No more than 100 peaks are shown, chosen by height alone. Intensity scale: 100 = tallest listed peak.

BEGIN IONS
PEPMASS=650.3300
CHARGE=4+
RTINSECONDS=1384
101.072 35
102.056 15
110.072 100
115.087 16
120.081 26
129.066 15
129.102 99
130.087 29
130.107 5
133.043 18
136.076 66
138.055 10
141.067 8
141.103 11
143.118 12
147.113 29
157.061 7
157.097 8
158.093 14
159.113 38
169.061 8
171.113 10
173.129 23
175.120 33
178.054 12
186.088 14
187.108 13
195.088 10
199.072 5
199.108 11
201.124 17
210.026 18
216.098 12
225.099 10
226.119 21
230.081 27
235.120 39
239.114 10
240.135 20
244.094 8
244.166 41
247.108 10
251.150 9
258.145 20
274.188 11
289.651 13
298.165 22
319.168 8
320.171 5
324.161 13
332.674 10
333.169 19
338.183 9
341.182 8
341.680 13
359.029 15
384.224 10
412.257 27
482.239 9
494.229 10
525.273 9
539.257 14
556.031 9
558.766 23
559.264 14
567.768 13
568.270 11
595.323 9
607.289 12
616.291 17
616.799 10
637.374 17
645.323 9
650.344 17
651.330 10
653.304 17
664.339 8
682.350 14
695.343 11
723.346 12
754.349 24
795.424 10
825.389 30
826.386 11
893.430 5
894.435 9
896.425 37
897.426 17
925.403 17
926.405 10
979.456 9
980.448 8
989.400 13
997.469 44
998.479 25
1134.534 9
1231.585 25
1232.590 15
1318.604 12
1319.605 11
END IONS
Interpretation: KESIHSIQGSIVSPHTAATNGGYSR selected as M+1 [moderate]; or KESIHSIQ[+0.9840]GSIVSPHTAATNGGYSR [very low]
Either deamidation, or the instrument picked a heavier isotope.
Identified fragments under the best match: imm. H at 110.072, imm. Y at 136.076, y10 at 997.469, PH internal at 235.120, VS-CO internal at 159.113, y9 at 896.425, imm. Q at 101.072, y1 at 175.120, y8 at 825.389, y12 at 1231.585, y10 isotope at 998.479, y7 at 754.349, SI-CO internal at 173.129, y11-H2O^2+ at 558.766, b5^2+ at 298.165, b2-H2O at 240.135, b2 at 258.145, b6-NH3^2+ at 333.169, y9 isotope at 897.426, y6 at 653.304, y12^2+ at 616.291, SI internal at 201.124, y12 isotope at 1232.590, imm. E at 102.056, y1-NH3 at 158.093, y5 at 539.257, QG internal at 186.088, b6 at 682.350, y11-H2O^2+ isotope at 559.264, VS internal at 187.108, b6^2+ at 341.680, y11^2+ at 567.768, b5-NH3^2+ at 289.651, y13 at 1318.604, y12-H2O^2+ at 607.289, TN internal at 216.098, b5^3+ at 199.108, y8 isotope at 826.386, y13 isotope at 1319.605, y11^2+ isotope at 568.270, b7 at 795.424, HT internal at 239.114, b6-H2O^2+ at 332.674, HS internal at 225.099, SIH internal at 338.183, y11 at 1134.534, b5 at 595.323, y4 at 482.239, y10-H2O at 979.456, b10-H2O^2+ at 525.273, IH internal at 251.150, b6-H2O at 664.339, SIH-H2O internal at 320.171, y18-NH3^2+ at 893.430

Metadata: The sample comes from Homo sapiens. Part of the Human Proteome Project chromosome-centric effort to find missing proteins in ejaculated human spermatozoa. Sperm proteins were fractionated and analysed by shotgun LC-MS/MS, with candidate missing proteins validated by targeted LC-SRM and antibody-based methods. Recorded for this sample: material: ejaculated spermatozoa. Digestion protease: trypsin. Dissociation method: HCD.